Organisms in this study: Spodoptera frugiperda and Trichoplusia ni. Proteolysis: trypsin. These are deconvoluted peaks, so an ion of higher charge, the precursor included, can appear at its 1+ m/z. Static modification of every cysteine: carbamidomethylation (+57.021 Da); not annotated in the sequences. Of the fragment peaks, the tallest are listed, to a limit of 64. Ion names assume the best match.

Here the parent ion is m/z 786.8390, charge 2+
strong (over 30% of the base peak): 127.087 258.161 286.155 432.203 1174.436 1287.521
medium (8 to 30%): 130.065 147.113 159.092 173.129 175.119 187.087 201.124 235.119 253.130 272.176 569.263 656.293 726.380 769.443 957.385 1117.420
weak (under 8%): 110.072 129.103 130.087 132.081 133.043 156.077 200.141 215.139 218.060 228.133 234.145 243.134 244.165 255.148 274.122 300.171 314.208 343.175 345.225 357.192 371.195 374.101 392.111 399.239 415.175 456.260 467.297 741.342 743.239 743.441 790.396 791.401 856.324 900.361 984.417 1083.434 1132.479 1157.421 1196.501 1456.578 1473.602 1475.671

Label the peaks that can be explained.
175.119: y1 +R | 432.203: y3 +PC | 569.263: y4 +H | 656.293: y5 +S | 900.361: y7 +DE | 957.385: y8 +G | 1117.420: y9 +C | 1174.436: y10 +G | 1287.521: y11 +L | 1473.602: y12 +W | 286.155: b2 +VW | 399.239: b3 +L | 456.260: b4 +G | 415.175: y3-NH3 | 1157.421: y10-NH3 | 1456.578: y12-NH3 | 258.161: a2 | 218.060: int GC | 235.119: int HP | 272.176: int WL-CO | 300.171: int WL | 357.192: int WLG | 110.072: Imm-H | 133.043: Imm-C(cam) | 159.092: Imm-W

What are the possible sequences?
{"VWLGCGDESHPCR": "99%"}